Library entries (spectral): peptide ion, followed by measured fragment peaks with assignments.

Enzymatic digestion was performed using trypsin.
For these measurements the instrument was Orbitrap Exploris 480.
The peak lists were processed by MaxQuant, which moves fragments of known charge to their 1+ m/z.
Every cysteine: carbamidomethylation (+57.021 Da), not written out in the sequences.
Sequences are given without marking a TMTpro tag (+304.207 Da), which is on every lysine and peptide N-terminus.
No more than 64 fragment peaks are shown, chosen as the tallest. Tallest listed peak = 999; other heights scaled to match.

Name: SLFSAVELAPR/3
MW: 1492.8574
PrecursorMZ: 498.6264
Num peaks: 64
110.071 43
112.087 40 immonium R-17
115.086 43
120.080 999 immonium F
140.081 34
143.117 96 internal AV-28
158.092 54 y1-17
159.076 42 internal SA
171.112 39 internal AV
172.108 16 y3(2+)
175.107 28
175.118 178 y1
197.128 30
201.123 77 internal VE-28
212.139 35
215.138 38 internal EL-28
217.097 101
227.076 151
227.087 26
229.118 103 internal VE
230.169 17
243.133 34 internal EL
248.193 27
255.145 444 y2-17
272.171 279 y2
305.214 118 tag ion
323.224 33
326.182 60 y3-17
342.202 23 internal VEL
343.208 317 y3
347.717 26
362.235 22
364.251 17 a1
374.235 41
383.236 28
392.246 344 b1
396.731 67
413.238 24 internal AVEL
426.280 38
451.318 45
456.292 632 y4
459.324 15
477.334 107 a2
487.318 83 b2-18
505.329 807 b2
533.871 21
567.324 104 y5-18
585.334 963 y5
624.402 68 a3
652.398 365 b3
684.402 347 y6
711.433 65 a4
721.419 766 b4-18
739.429 464 b4
755.437 107 y7
764.460 37
782.469 68 a5
792.456 139 b5-18
794.579 15
810.466 383 b5
824.455 28 y8-18
842.470 203 y8
852.008 15
1101.109 17
Confidence: 99%

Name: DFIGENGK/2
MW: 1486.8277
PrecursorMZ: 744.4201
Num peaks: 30
122.439 64
136.075 85
177.631 74
210.025 80
227.074 319
227.084 459
230.170 268
261.194 75
305.214 166 tag ion
374.763 72
404.282 151
420.241 347 b1
451.318 190 y1
508.342 136 y2
567.308 400 b2
622.381 84 y3
652.395 148 a3
657.930 73
662.192 82
680.394 131 b3
808.447 218 y5
836.127 76
866.461 94 b5
893.909 73
980.502 135 b6
1007.510 81
1327.695 97
1331.708 999
1450.817 84
1487.832 648 precursor
Confidence: 99%

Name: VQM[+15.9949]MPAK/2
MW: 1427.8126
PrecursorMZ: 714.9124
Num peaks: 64
173.149 18
175.156 15
227.084 20
230.170 188
232.176 16
276.216 20
304.230 20
305.214 168 tag ion
375.283 15
376.287 224 a1
388.287 23
390.246 18
403.278 22
404.282 338 b1
447.326 13
450.316 15
451.319 153 y1
463.283 13
464.287 68
504.345 48 a2
522.356 29 y2
532.340 209 b2
591.296 15
615.377 124 b3-64
617.397 70
619.408 661 y3
632.392 30
635.385 19
638.896 28
640.384 20
645.904 47
663.381 97
674.400 19
679.374 60 b3
702.445 77
707.400 31
718.423 39
746.418 215 b4-64
750.448 109 y4
782.421 24 a4
789.392 17
810.416 100 b4
833.485 113 y5-64
886.512 14
897.484 18 y5
914.507 40 b6-64
943.530 28
944.518 58
961.542 110 y6-64
978.506 17 b6
1008.515 15 y6-17
1025.544 34 y6
1054.578 15
1060.614 32
1124.610 12
1135.658 80
1191.676 38
1199.651 17
1204.680 167
1209.695 999
1257.668 22
1268.677 38
1273.694 224
1364.814 722
Confidence: 98%

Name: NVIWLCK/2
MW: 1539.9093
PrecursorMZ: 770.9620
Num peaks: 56
110.265 58
110.440 58
136.075 55
136.994 71
144.217 56
144.491 61
155.286 55
175.118 59
177.433 56
185.348 75
206.891 55
210.026 63
227.082 652
230.170 195
232.176 82
239.832 69
250.757 62
251.779 54
264.197 74
297.935 69
305.214 234 tag ion
308.536 61
349.208 54
350.907 57
351.020 60
388.289 56
419.257 415 b1
420.239 68
451.320 326 y1
490.331 267 a2
518.325 793 b2
523.358 59
603.414 110 a3
611.349 292 y2
616.388 146
631.409 683 b3
643.808 72
708.438 87
724.434 270 y3
766.024 66
789.493 70 a4
817.487 188 b4
841.528 62
906.775 57
910.513 382 y4
919.127 63
930.571 183 b5
937.591 57
1023.595 173 y5
1123.675 59
1311.755 65
1380.777 201
1382.782 141
1384.788 999
1387.807 66
1577.339 64
Confidence: 99%